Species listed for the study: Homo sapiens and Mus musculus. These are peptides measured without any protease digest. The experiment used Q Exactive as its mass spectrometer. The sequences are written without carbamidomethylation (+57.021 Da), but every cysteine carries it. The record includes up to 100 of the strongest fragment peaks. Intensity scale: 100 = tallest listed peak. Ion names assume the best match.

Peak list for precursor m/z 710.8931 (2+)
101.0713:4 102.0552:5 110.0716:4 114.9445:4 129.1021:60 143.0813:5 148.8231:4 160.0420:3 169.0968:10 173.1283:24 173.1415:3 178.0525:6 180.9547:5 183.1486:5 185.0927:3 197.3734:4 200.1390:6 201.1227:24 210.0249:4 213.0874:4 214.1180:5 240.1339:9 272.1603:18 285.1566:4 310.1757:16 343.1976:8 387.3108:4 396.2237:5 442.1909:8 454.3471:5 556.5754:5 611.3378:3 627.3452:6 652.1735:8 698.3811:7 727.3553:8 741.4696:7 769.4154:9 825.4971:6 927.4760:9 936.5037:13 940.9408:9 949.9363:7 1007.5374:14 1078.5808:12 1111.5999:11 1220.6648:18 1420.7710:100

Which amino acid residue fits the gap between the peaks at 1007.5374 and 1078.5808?
The step is 71.0434; alanine (A) has residue mass 71.0371 and matches it.

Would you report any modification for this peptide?
No, nothing to report.

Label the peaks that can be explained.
{"parent": 1420.7710, "b2": 201.1227, "a2": 173.1283, "y12": 1220.6648, "b3": 272.1603, "y2": 310.1757, "y9": 1007.5374, "y8": 936.5037, "y10": 1078.5808, "b12": 1111.5999, "b10": 927.4760, "b4": 343.1976, "b5-H2O": 396.2237, "imm E": 102.0552, "internal AAA": 214.1180, "imm Q": 101.0713, "internal AAAA": 285.1566, "b13-H2O^2": 611.3378}

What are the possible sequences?
SLAAAAGKQELAKY (confidence 99%)

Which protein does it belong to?
Somatostatin (SST, P61278, Homo sapiens), residues 38 to 51.

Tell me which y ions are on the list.
y2, y8, y9, y10 and y12.

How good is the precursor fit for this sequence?
The calculated m/z comes out at 710.8934, for an error of -0.4 ppm.